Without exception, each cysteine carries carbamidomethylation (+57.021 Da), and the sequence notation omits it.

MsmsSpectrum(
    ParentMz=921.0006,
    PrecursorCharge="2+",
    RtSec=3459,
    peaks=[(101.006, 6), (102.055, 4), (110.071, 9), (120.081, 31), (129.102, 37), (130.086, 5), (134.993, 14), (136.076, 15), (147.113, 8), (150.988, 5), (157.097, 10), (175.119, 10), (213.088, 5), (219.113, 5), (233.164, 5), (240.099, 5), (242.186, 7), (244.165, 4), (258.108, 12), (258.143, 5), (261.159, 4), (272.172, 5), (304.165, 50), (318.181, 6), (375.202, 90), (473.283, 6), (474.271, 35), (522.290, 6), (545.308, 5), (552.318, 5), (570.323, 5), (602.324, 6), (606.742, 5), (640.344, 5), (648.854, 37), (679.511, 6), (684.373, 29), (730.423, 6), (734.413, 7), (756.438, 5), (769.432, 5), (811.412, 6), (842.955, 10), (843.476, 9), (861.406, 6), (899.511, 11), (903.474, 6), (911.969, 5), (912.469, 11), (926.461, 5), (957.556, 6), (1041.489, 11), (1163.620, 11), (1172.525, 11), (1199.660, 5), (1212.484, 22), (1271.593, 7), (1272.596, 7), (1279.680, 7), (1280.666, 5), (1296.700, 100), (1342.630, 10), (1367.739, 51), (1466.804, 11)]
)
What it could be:
  (carb)-LFAVAPNQNLKEQGLR (0.99)
Formula: C81H133N25O24
Backbone bonds with an ion: 9 of 15
From protein: Collagen alpha-2(VI) chain (COL6A2, P12110)
Position in protein: 187-202
Taxon: Homo sapiens
Neutral mass: 1839.987 Da
Order not fixed by the main ion series: P6-L10, Q13-L15
Ions assigned:
mz,ion
102.06,imm E
120.08,imm F
129.10,a1
157.10,b1
175.12,y1
219.11,internal FA
240.10,internal EQ-H2O
242.19,internal LK
258.11,internal EQ
258.14,internal KE
304.17,b2
318.18,internal FAV
375.20,b3
473.28,y4
474.27,b4
545.31,b5
602.32,y5
640.34,y11-NH3 2+
648.85,y11 2+
684.37,y12 2+
730.42,y6
769.43,y14 2+
842.96,y15 2+
1279.68,y11-NH3
1296.70,y11
1367.74,y12
1466.80,y13

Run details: The sample was obtained from Homo sapiens. The sample: run type: fraction series; material: ureter tissue; clinical group: healthy; extract: whole tissue protein extract, OFFGel isoelectric focusing prefractionation, tryptic digest; method: Q Exactive, 120 min reversed-phase gradient, DDA; fraction: OFFGel fraction 5. The protein sample was treated with trypsin for digestion. Method used for fragmentation: HCD.